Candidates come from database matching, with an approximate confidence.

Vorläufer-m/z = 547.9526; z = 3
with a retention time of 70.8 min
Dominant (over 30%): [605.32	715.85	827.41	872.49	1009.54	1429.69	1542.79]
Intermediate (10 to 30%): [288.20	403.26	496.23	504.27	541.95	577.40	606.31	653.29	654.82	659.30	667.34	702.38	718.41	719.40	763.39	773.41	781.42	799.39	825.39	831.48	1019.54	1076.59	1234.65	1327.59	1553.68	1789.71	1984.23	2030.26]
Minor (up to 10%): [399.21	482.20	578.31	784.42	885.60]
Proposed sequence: VLSEHGFGPITTDIR, 0.99
PTMs: none
Molecular formula: C73H116N20O23
Monoisotopic mass: 1640.8522 Da
Precursor error: -9.9 ppm
Backbone bonds with an ion: 10 of 14
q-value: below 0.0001
From protein: Mitochondrial peptide methionine sulfoxide reductase (MSRA, Q9UJ68)
Precursor neutral mass: 1640.836 Da
Order taken from the database: S3-H5, T12-D13, I14-R15
Ions assigned: 288.20 is y2, 504.27 is y4, 605.32 is y5, 718.41 is y6, 872.49 is y8, 1019.54 is y9, 1076.59 is y10, 1429.69 is y13, 1542.79 is y14, 827.41 is b8, 763.39 is y14-NH3++, 541.95 is parent-H2O+++

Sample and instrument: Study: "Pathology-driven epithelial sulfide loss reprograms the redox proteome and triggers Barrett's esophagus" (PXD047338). Material from Homo sapiens was analysed. Experimental condition: material: esophageal biopsy. Digestion protease: trypsin. Note that the instrument was timsTOF Pro 2.